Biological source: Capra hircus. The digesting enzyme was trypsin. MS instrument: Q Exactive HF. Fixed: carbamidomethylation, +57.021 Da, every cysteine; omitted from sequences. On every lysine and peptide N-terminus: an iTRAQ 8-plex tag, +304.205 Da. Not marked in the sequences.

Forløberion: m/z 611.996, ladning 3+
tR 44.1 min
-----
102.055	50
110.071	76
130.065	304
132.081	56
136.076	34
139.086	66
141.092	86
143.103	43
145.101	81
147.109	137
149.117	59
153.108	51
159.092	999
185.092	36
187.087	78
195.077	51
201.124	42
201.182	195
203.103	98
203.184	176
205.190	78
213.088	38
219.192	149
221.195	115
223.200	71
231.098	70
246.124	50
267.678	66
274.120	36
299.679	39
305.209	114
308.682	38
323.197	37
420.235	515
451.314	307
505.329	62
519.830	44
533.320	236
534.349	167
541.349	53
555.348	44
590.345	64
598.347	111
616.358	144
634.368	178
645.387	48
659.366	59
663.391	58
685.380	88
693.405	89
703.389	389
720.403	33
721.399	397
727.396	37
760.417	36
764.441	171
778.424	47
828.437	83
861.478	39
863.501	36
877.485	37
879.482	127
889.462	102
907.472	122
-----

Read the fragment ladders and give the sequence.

Neutral precursor mass: 1832.966 Da, from m/z 611.996 at charge 3+.

For the y series, read from the C-terminus and start from water plus a proton (19.018):
y1 451.314: +432.296 = K(+304.21)
y2 598.347: +147.033 = M(+15.99)
y3 727.396: +129.049 = E
y4 828.437: +101.041 = T
MH+ exceeds the last y ion by 1005.54, corresponding to a gap, left open

b series, N-terminal residue first, counted from a proton (1.007):
b1 420.235: +419.228 = D with the terminal +304.21
b2 533.320: +113.085 = L/I
b3 634.368: +101.048 = T
b4 721.399: +87.031 = S
b5 907.472: +186.073 = W

Across the two ladders, b 907.472 to the complement of y 828.437: 99.07 = V

Peptide match DLTSWVTEM[Oxidation]K; calc. mass 1832.980 Da. Note that the steps do not separate L from I.

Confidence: confident, 99%
Ions assigned: 159.09 is imm(W) | 420.24 is b1 | 721.40 is b4 | 703.39 is b4-H2O | 451.31 is y1 | 533.32 is b2 | 634.37 is b3 | 764.44 is y4-CH4SO | 534.35 is y2-CH4SO | 616.36 is b3-H2O | 879.48 is a5 | 907.47 is b5 | 305.21 is intact tag | 598.35 is y2 | 889.46 is b5-H2O | 203.10 is internal-TE-CO | 693.41 is a4 | 828.44 is y4 | 231.10 is internal-TE | 267.68 is y2-CH4SO²⁺ | 505.33 is a2 | 663.39 is y3-CH4SO | 102.06 is imm(E) | 299.68 is y2²⁺ | 213.09 is internal-TE-H2O | 727.40 is y3